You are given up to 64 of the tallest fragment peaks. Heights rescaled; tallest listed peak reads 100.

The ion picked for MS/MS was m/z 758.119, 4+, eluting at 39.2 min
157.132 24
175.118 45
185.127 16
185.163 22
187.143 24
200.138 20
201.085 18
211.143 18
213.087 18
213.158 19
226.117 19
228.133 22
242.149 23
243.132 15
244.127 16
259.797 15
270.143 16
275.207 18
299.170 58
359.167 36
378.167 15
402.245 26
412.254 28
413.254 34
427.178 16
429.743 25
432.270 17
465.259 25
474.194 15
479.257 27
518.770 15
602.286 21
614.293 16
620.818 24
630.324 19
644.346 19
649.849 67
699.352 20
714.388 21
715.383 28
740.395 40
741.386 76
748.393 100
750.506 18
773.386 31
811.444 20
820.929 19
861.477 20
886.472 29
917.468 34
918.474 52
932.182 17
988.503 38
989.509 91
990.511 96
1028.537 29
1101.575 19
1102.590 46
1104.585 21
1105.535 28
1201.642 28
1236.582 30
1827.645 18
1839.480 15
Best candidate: FKRPDELAAETIQFM[+15.9949]MDELPNFDKK (strong, 95%)
Modified residues: oxidation on M15; Molecular formula: C135H209N33O42S2; Calculated mass: 3028.4674 Da; Bonds covered: 12 of 24; Residues whose order the peaks leave open: F1-R3, P4-D5, E10-M15, P20-D23
Ions assigned: {"275.207": "y2", "359.167": "int. PNF", "432.270": "b3", "474.194": "int. PNFD", "479.257": "b8++", "602.286": "int. PNFDK", "620.818": "b11-H2O++", "644.346": "b5", "741.386": "b13-H2O++", "748.393": "y6", "773.386": "b6", "861.477": "y7", "886.472": "b7", "990.511": "y8", "1028.537": "b9", "1105.535": "y9", "1236.582": "y10"}

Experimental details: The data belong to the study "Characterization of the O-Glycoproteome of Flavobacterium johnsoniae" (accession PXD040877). Derived from Flavobacterium johnsoniae UW101. Recorded for this sample: strain: UW101; material: soluble fraction; extract: SDS-PAGE gel bands, trypsin digest. The digestion used trypsin. Instrument | Orbitrap Fusion Lumos.